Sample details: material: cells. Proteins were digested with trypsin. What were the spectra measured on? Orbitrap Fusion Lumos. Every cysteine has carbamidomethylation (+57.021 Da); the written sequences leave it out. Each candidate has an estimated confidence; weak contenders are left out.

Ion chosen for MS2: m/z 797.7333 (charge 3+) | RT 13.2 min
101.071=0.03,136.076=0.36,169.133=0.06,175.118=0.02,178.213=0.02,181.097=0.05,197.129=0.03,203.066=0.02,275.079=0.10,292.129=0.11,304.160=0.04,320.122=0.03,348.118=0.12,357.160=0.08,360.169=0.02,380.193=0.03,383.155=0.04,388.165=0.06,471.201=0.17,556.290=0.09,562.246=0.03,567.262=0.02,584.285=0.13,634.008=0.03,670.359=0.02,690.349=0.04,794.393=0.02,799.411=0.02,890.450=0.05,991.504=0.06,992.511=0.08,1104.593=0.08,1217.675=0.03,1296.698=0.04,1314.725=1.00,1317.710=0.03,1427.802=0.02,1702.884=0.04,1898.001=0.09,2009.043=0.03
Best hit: DSYQPVCNIPIITSLKEEER, firm
PTMs: only the fixed ones
Explained intensity: 83%
Bonds covered: 12 of 19
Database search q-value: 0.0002
Order taken from the database: D1-S2, Y3-Q4, P5-N8, S14-L15
Fragment matches:
175.118: y1
304.160: y2
562.246: y4
690.349: y5
890.450: y7
991.504: y8
1104.593: y9
1217.675: y10
1314.725: y11
1427.802: y12
1898.001: y16
203.066: b2
2009.043: y17-NH3
348.118: b3-H2O
169.133: int(PV-CO)
197.129: int(PV)
275.079: int(CN)
292.129: int(YQ)
357.160: int(PVC)
388.165: int(CNI)
471.201: int(PVCN)
584.285: int(PVCNI)
101.071: imm. Q
136.076: imm. Y